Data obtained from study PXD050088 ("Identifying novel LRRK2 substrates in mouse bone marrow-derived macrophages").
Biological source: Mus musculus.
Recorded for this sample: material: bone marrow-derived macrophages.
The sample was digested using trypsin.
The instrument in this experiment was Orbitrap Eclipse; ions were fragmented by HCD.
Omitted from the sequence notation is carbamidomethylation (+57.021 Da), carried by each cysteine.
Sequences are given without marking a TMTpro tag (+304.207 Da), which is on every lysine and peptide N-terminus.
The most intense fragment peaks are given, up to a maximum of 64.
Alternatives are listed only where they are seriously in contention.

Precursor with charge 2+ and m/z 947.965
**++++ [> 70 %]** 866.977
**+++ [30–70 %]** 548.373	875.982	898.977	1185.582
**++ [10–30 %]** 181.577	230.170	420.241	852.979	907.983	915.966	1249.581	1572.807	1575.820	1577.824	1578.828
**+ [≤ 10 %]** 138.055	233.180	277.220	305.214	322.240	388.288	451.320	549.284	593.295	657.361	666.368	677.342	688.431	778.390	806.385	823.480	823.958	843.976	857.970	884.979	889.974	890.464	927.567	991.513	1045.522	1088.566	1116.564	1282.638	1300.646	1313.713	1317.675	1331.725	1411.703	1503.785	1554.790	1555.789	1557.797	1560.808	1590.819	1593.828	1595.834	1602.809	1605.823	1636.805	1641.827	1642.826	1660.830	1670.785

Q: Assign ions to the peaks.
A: y1 = 451.320, y2 = 548.373, b1 = 420.241, b2 = 549.284, b3 = 677.342, b4 = 806.385, y4-98 = 688.431, y8-64 = 1282.638, b6-64 = 1045.522, b7-64 = 1116.564, b8-98 = 1249.581, a4 = 778.390, parent-98^2+ = 898.977, parent-64^2+ = 915.966, cleaved tag = 305.214

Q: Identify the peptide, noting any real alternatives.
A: DEQEM[+15.9949]RAS[+79.9663]PK
Match probability: 99%